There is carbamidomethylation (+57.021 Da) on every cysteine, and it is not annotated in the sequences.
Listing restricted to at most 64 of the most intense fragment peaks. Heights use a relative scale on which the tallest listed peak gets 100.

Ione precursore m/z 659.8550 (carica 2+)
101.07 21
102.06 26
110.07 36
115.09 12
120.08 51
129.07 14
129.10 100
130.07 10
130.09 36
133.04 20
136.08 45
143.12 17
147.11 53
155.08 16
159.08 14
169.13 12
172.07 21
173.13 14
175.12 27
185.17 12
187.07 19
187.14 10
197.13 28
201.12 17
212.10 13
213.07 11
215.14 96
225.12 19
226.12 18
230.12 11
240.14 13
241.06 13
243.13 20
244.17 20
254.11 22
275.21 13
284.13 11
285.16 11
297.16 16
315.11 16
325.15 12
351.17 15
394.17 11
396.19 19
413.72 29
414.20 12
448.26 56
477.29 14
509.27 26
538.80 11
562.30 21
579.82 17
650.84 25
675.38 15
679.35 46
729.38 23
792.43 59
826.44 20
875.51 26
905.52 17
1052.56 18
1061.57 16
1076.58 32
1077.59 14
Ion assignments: a1+ at 102.06, y1-H2O+ at 129.10, y1-NH3+ at 130.09, y1+ at 147.11, a2+ at 215.14, b2-H2O+ at 225.12, b2+ at 243.13, y2+ at 275.21, internal-IGN at 285.16, b4-H2O+ at 396.19, b4+ at 414.20, y4+ at 477.29, b5-H2O+ at 509.27, y10++ at 538.80, y6+ at 679.35, y7+ at 792.43, y8+ at 905.52, y10+ at 1076.58
Putative peptide: EIGNIISDAMKK - 0.99
PTMs: none; Elemental formula: C56H99N15O19S; Calculated monoisotopic mass: 1317.6962 Da; Mass error: -0.6 ppm; Protein match: 60 kDa heat shock protein, mitochondrial (HSPD1, P10809); Residues: 181-192; Order not fixed by the main ion series: E1-I2, G3-N4, S7-D8, A9-M10

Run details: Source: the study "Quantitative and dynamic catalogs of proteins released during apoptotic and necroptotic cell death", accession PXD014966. Taxonomy: Homo sapiens. Sample conditions: treatment: vehicle (DMSO); time: 7 h; method: label-free. Peptides were produced with trypsin as the protease. The fragments were produced by HCD.